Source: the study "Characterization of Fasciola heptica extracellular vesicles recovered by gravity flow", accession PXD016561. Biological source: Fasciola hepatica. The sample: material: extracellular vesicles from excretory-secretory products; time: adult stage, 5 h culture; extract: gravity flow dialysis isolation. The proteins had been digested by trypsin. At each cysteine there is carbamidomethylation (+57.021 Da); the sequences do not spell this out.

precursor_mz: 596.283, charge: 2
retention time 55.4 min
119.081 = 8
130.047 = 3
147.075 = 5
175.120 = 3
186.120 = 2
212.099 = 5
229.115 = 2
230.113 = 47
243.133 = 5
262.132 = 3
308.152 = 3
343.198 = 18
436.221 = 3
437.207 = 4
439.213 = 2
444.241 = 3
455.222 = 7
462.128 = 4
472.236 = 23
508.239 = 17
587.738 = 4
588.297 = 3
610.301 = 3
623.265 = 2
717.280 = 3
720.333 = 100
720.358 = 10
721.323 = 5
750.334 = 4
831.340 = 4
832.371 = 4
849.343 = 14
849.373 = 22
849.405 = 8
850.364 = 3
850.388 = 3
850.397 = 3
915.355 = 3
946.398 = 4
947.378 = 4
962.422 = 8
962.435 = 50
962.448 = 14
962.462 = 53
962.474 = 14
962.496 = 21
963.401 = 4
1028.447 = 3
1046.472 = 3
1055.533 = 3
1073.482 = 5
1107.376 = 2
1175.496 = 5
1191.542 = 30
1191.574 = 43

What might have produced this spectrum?
1. TQLEPDAFDR (0.95)

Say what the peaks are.
175.120  y1
212.099  b2-H2O
230.113  b2
243.133  internal LE
343.198  b3
437.207  y3
455.222  b4-NH3
472.236  b4
720.333  y6
849.373  y7
962.462  y8
1073.482  y9-NH3

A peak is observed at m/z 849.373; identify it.
The ion y7 gives the peak at m/z 849.373; it corresponds to the last 7 residues (EPDAFDR), charge 1+.

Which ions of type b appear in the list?
b2, b3 and b4.

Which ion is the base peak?
m/z 720.333 corresponds to y6, i.e. the last 6 residues (PDAFDR), charge 1+.